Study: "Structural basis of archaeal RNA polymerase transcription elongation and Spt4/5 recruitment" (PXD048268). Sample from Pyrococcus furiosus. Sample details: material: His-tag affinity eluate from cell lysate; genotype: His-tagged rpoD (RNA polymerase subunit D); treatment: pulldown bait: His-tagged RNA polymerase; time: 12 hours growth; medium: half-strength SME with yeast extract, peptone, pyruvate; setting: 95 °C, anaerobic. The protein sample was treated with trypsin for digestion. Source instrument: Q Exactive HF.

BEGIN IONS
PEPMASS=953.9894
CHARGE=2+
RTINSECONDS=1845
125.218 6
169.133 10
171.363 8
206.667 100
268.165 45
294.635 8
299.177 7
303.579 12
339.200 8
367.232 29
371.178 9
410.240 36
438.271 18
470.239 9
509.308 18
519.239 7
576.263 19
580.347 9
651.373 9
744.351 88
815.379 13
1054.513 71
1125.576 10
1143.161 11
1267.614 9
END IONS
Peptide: AAMPVAVAAAPAAAPAGGGEEK, 0.90
PTMs: none | Elemental formula: C82H135N23O27S | Mass error: +1.3 ppm | Matched intensity: 61% | Backbone bonds with an ion: 9 of 21 | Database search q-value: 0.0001 | Organism: Pyrococcus furiosus | Precursor neutral mass: 1905.964 Da | Order not shown by the fragments: A1-P4, A6-V7, P11-A13, P15-A16, G18-K22
Identified fragments: 268.165 = internal PVA; 367.232 = internal PVAV; 371.178 = b4; 438.271 = internal PVAVA; 470.239 = b5; 509.308 = internal PVAVAA; 519.239 = y5; 576.263 = y6; 744.351 = y8; 815.379 = y9; 1054.513 = y12; 1125.576 = y13; 1267.614 = y15